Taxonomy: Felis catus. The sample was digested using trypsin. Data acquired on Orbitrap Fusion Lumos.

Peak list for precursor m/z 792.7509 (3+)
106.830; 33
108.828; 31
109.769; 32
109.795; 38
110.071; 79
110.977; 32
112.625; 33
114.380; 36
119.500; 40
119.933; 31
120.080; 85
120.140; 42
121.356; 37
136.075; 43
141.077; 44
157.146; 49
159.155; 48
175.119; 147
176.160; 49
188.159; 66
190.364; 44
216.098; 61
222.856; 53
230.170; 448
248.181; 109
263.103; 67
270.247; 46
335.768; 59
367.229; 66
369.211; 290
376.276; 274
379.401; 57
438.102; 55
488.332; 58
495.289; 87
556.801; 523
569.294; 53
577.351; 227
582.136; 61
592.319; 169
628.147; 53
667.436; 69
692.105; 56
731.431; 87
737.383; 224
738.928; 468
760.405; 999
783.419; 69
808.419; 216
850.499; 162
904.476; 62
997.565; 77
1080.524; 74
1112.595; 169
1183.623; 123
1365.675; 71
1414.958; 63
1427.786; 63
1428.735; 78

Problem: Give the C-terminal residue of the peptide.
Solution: K, that is, lysine.

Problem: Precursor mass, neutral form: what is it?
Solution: Result 2375.231 Da; calc: (m/z − 1.00728) × 3.

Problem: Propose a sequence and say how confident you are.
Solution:
1. (tmt)-HQLEIFDALGSQAC(cam)SNK(tmt) | confident, 99%

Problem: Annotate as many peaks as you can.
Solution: 110.071 is H immonium | 120.080 is F immonium | 216.098 is int. SQ | 230.170 is intact tag | 263.103 is int. FD | 367.229 is b1 | 369.211 is b4^2 | 376.276 is y1 | 495.289 is b2 | 556.801 is b7^2 | 577.351 is y3 | 592.319 is b8^2 | 737.383 is y4 | 808.419 is y5 | 850.499 is b5 | 997.565 is b6 | 1080.524 is y8 | 1112.595 is b7 | 1183.623 is b8

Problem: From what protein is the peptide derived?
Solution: Microtubule actin crosslinking factor 1 (MACF1, A0ABI8AGN4), residues 5060 to 5076.

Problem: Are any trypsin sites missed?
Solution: No.